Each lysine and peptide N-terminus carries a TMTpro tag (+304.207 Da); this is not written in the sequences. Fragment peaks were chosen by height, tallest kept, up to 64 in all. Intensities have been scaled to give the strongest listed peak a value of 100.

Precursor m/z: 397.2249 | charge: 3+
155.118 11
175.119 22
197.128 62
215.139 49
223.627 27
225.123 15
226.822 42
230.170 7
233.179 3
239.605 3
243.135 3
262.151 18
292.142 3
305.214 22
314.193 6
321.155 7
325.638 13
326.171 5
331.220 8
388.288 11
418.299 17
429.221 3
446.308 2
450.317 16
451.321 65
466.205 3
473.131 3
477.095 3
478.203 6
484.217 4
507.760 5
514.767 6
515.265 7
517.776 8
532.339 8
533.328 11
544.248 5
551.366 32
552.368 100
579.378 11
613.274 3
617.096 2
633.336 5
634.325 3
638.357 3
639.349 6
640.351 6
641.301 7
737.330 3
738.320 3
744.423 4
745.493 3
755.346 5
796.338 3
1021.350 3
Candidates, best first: {"LNPDDRR": 0.95}
Mods: only the fixed ones; Monoisotopic mass: 1188.6536 Da; Precursor error: -0.6 ppm; Explained intensity: 20%; Bond coverage: 5 of 6; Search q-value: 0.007; Residues the ladder does not order: P3-D4
Fragment annotation: 175.119 y1, 223.627 y3++, 305.214 intact tag, 314.193 y2-NH3, 321.155 y5-NH3++, 331.220 y2, 418.299 b1, 429.221 y3-NH3, 532.339 b2, 544.248 y4-NH3, 641.301 y5-NH3, 744.423 b4, 755.346 y6-NH3

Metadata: Digestion: trypsin. Spectrometer: Orbitrap Fusion Lumos.